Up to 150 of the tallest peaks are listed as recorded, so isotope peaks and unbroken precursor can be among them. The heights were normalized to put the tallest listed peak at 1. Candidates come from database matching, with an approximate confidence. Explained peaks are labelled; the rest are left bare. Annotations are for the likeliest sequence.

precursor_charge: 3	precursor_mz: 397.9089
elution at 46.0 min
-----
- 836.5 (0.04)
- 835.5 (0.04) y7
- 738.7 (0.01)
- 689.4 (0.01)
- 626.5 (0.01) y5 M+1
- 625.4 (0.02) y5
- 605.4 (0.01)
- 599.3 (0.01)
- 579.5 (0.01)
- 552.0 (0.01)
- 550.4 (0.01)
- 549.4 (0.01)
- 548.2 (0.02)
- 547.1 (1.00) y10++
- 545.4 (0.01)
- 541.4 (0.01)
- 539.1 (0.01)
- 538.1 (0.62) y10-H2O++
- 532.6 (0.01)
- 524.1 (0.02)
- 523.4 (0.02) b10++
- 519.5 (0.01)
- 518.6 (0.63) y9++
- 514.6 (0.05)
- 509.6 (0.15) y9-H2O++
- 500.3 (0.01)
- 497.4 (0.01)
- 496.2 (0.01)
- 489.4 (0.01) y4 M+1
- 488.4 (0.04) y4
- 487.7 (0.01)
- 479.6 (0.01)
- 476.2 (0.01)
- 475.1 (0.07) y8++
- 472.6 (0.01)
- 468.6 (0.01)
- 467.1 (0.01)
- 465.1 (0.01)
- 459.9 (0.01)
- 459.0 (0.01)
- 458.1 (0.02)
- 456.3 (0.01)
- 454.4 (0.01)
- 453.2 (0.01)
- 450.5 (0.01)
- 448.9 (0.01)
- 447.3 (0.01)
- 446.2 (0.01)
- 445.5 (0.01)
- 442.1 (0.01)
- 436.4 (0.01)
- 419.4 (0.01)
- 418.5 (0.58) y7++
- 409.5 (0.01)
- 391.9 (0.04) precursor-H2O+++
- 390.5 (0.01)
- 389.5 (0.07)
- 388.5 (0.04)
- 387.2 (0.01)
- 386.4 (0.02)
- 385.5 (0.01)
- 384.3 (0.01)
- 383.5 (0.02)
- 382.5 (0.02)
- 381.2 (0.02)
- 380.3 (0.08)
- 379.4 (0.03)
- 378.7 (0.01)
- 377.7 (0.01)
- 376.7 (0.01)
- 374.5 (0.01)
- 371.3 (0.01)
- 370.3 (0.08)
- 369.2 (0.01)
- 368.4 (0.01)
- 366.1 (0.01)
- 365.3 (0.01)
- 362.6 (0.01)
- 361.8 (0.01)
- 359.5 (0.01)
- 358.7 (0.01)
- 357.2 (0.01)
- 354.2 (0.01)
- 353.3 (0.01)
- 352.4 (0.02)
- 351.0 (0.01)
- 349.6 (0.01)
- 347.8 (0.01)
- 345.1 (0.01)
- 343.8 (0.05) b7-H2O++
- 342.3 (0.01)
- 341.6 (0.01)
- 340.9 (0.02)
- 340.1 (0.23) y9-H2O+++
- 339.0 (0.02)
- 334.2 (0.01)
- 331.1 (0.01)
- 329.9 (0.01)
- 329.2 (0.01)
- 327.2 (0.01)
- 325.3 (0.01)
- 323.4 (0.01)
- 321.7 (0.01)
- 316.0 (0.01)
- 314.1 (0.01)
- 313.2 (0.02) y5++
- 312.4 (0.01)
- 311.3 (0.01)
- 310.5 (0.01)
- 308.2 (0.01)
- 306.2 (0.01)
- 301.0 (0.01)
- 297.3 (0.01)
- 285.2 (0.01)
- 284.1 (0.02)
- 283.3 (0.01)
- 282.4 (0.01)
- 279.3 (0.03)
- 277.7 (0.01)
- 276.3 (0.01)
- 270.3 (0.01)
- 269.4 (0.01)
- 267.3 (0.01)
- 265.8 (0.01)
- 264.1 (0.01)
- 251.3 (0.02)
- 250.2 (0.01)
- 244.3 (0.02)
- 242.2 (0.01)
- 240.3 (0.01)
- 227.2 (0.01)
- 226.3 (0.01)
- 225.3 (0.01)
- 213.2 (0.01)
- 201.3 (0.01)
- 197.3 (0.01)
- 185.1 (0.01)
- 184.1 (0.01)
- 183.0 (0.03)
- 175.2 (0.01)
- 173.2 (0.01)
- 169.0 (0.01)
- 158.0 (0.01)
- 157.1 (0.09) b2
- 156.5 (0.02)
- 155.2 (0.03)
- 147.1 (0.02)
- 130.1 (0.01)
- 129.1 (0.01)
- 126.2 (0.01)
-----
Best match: VGSLPLHVLEK
Assignment confidence: 0.99
Modified residues: none
Elemental formula: C55H94N14O15
Matched intensity: 71%
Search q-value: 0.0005
Observed mass: 1190.705 Da

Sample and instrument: The sample material stems from Magallana gigas. Experimental condition: material: gill mitochondria. Proteolytic enzyme: trypsin. The experiment used CID for fragmentation. Expect fragment mass errors of up to 0.5 m/z.